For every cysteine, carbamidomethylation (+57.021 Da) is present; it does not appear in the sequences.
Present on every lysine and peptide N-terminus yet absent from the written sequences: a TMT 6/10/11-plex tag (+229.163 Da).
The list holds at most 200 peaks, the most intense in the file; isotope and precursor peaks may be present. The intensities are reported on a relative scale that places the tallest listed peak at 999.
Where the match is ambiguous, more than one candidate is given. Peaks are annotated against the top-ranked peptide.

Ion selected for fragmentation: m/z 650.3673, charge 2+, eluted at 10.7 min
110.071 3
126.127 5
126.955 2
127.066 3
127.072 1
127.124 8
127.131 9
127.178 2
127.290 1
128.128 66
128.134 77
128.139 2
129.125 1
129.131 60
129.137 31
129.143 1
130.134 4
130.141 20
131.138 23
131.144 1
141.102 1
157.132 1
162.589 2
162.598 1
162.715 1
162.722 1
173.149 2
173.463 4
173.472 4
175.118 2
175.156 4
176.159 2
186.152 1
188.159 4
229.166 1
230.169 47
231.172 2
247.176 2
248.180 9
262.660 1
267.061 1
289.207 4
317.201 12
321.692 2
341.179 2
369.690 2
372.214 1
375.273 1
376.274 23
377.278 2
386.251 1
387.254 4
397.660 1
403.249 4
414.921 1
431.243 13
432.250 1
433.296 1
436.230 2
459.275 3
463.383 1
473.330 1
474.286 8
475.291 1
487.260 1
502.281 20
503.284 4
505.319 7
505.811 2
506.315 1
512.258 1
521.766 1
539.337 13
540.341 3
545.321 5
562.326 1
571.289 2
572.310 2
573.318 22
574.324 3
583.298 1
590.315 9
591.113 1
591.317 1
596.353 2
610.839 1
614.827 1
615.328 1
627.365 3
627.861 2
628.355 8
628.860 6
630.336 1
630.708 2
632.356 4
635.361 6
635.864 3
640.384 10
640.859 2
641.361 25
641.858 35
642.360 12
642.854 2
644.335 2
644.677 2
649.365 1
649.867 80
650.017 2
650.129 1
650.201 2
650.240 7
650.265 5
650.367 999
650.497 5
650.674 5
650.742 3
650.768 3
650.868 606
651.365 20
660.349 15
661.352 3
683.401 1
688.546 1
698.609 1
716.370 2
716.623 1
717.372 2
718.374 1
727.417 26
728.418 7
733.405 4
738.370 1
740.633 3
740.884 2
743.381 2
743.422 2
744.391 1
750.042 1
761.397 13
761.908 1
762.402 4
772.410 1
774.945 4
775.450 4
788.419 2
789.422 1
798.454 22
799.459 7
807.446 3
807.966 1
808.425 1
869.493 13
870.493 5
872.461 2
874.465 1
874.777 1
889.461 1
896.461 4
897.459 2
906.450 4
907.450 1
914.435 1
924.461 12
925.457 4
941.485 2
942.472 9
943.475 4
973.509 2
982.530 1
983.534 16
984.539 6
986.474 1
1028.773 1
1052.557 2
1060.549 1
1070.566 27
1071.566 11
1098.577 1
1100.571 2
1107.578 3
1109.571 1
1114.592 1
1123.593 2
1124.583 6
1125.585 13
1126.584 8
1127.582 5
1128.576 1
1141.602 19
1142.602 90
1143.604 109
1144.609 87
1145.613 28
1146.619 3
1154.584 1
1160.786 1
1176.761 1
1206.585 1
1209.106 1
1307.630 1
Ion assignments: precursor++ (650.367) | reporter (128.134) | reporter (128.128) | reporter (129.131) | tag ion (230.169) | precursor-NH3++ (641.858) | reporter (129.137) | y4 (727.417) | precursor-H2O++ (641.361) | y1 (376.274) | reporter (131.138) | b4 (573.318) | y5 (798.454) | b3 (502.281) | reporter (130.141) | y7 (983.534) | b5 (660.349) | y6 (869.493) | b2 (431.243) | y2 (539.337) | b6 (761.397) | precursor-NH3++ 13C (642.360) | b7 (924.461) | b1 (317.201) | y3 (640.384) | reporter (127.131) | reporter (127.124) | a3 (474.286) | y5 13C (799.459) | y4 13C (728.418) | y7 13C (984.539) | y6 13C (870.493) | reporter (126.127) | a4 (545.321) | a1 (289.207) | b7 13C (925.457) | a7 (896.461) | a6 (733.405) | reporter (130.134) | b3 13C (503.284) | b6 13C (762.402) | b7-H2O (906.450) | a2 (403.249) | a5 (632.356) | b5 13C (661.352) | y2 13C (540.341) | b4 13C (574.324) | a7 13C (897.459) | y1 13C (377.278) | b6-H2O (743.381) | tag ion 13C (231.172) | reporter (128.139) | b7-H2O 13C (907.450) | b6-H2O 13C (744.391) | reporter (131.144) | b2 13C (432.250) | a3 13C (475.291) | reporter (129.143) | reporter (129.125)
Candidates:
  SNAASTYK - very strong
Modifications: only the fixed ones
Chemical formula: C51[13C]8H96N12[15N]2O18
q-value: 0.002
Source protein: Glucanase (CTHT_0050750, G0SD43)
Residues: 267-274
Measured neutral mass: 1298.720 Da
Cleavage: one end was not made by the enzyme

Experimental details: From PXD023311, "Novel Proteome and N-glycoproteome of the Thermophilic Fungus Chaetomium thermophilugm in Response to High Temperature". Species sampled: Thermochaetoides thermophila. Conditions of this sample: strain: CGMCC 3.17990; material: mycelium; medium: CCM medium; time: 3 days growth; temperature: 30, 50 and 55 °C mixed in one TMT set; fraction: 10. Proteins were subjected to digestion with trypsin. Spectra were recorded on Q Exactive Plus using HCD fragmentation.